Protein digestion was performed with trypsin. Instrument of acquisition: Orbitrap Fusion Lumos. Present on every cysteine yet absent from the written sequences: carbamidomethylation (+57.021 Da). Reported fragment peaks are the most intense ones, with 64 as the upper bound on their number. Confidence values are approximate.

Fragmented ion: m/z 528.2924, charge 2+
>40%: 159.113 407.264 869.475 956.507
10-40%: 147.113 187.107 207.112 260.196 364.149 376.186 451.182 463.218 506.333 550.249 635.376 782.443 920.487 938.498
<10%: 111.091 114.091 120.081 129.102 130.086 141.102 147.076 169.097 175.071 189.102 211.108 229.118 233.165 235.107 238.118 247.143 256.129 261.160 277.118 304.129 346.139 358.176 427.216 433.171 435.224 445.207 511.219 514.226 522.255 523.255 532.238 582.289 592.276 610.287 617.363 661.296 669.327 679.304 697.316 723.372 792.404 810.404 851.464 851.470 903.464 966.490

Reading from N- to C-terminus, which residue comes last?
Lysine, i.e. K.

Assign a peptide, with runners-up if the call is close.
* VSSFEVFLK, probability 0.99

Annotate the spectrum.
147.113: y1
260.196: y2
407.264: y3
506.333: y4
635.376: y5
782.443: y6
869.475: y7
956.507: y8
187.107: b2
550.249: b5
129.102: y1-H2O
130.086: y1-NH3
617.363: y5-H2O
851.464: y7-H2O
938.498: y8-H2O
169.097: b2-H2O
256.129: b3-H2O
532.238: b5-H2O
159.113: a2
522.255: a5
147.076: int. SS-CO
175.071: int. SS
207.112: int. SF-CO
211.108: int. EV-H2O
229.118: int. EV
233.165: int. FL-CO
235.107: int. SF
247.143: int. VF
261.160: int. FL
277.118: int. FE
346.139: int. SFE-H2O
358.176: int. FEV-H2O
364.149: int. SFE
376.186: int. FEV
451.182: int. SSFE
463.218: int. SFEV
523.255: int. FEVF
120.081: Imm-F